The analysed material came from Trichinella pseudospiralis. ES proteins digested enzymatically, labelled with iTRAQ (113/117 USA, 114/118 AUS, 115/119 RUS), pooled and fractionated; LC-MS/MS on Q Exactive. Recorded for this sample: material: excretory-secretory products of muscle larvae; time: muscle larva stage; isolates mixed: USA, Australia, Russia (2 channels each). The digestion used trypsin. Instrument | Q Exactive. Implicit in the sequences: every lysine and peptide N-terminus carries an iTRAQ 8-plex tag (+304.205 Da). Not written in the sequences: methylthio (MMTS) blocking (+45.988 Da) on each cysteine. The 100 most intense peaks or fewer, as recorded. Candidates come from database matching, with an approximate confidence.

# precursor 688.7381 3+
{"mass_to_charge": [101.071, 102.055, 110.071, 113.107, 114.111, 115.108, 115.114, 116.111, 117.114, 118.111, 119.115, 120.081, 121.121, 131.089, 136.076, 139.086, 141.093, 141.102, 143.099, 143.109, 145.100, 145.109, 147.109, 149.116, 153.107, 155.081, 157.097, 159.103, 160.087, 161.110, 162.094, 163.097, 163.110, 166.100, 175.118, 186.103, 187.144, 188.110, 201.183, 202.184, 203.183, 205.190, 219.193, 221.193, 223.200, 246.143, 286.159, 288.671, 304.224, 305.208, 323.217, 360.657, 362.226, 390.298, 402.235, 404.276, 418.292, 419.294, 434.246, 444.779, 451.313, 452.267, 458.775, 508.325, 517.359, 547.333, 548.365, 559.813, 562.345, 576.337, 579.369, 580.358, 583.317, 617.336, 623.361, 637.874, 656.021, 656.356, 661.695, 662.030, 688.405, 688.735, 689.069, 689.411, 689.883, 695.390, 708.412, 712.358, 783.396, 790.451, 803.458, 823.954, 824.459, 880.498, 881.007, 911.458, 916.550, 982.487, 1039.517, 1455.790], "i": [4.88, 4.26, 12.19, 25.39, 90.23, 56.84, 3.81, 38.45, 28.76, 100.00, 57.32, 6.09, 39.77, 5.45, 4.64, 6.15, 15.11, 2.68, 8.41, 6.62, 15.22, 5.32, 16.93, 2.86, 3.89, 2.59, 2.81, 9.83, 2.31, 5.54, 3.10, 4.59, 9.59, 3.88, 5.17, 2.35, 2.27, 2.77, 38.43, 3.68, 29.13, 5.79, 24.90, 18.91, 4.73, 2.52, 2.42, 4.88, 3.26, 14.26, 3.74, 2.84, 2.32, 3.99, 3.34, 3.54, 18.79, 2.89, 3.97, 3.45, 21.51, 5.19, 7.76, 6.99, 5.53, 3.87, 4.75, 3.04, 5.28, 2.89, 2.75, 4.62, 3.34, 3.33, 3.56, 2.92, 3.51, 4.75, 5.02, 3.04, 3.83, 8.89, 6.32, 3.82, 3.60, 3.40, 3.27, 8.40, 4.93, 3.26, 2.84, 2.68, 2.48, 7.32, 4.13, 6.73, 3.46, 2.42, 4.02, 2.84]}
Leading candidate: IVTGDKFDEK
Conf.: strong, 85%
Alternatives: none in contention
Modified residues: only the fixed ones
Calculated mass: 2063.2031 Da
Intensity explained: 54%
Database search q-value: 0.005
Protein match: Phosphoglycerate kinase (pgk-1, A0A0V1FS41)
Organism: Trichinella pseudospiralis
Cleavage: one end was not made by the enzyme
Peak assignments:
Imm-E	102.055
reporter	113.107
reporter	114.111
reporter	115.108
reporter	115.114
reporter	116.111
reporter	117.114
reporter	118.111
reporter	119.115
reporter	121.121
cleaved tag	305.208
a1	390.298
b1	418.292
b1 M+1	419.294
y1	451.313
b2	517.359
y2-H2O	562.345
y2	580.358
y5^2	637.874
p^3	688.735
p^3 M+1	689.069
b5	790.451
y9^2	823.954
y9^2 M+1	824.459